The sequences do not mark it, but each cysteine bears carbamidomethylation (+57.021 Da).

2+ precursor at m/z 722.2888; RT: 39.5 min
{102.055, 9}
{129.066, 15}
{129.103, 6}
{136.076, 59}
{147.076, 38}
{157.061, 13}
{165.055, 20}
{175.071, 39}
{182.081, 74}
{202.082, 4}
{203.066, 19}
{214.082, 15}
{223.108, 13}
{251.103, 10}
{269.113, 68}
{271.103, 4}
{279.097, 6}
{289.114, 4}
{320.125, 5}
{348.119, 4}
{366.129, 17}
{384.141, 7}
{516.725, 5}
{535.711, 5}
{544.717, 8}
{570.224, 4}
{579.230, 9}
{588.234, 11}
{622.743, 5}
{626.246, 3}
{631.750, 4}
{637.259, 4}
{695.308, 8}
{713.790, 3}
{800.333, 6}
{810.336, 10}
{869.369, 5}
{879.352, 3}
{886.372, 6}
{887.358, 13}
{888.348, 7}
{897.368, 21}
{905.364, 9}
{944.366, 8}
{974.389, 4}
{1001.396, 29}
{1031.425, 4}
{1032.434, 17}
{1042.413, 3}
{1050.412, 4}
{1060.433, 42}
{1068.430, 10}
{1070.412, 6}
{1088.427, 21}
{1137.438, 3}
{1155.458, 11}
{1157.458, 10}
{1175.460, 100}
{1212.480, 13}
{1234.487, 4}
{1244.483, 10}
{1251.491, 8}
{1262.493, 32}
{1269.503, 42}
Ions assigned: 182.081 -> y1+ | 269.113 -> y2+ | 384.141 -> y3+ | 905.364 -> y7+ | 1068.430 -> y8+ | 1155.458 -> y9+ | 1212.480 -> y10+ | 1269.503 -> y11+ | 175.071 -> b2+ | 289.114 -> b4+ | 695.308 -> b7+ | 810.336 -> b8+ | 897.368 -> b9+ | 1060.433 -> b10+ | 1175.460 -> b11+ | 588.234 -> b11++ | 1262.493 -> b12+ | 631.750 -> b12++ | 251.103 -> y2-H2O+ | 366.129 -> y3-H2O+ | 887.358 -> y7-H2O+ | 1050.412 -> y8-H2O+ | 1137.438 -> y9-H2O+ | 1251.491 -> y11-H2O+ | 626.246 -> y11-H2O++ | 157.061 -> b2-H2O+ | 214.082 -> b3-H2O+ | 271.103 -> b4-H2O+ | 879.352 -> b9-H2O+ | 1042.413 -> b10-H2O+ | 1157.458 -> b11-H2O+ | 579.230 -> b11-H2O++ | 1244.483 -> b12-H2O+ | 622.743 -> b12-H2O++ | 147.076 -> a2+ | 869.369 -> a9+ | 1032.434 -> a10+ | 202.082 -> internal SGG | 203.066 -> internal DS | 279.097 -> internal YD | 136.076 -> immonium Y
Assignment: SSGGSYRDSYDSY (prob. 0.99)
Mods: none
Molecular formula: C60H82N16O26
Monoisotopic mass: 1442.5586 Da
Precursor mass error: +3.1 ppm
Intensity explained: 80%
Bond coverage: 11 of 12
Taxon: Homo sapiens
Precursor neutral mass: 1442.563 Da

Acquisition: Organism of origin: Homo sapiens. Sample conditions: strain: JY; material: cells; extract: HLA class I bound peptides (immunoprecipitation); method: Q Exactive. Method used for fragmentation: HCD.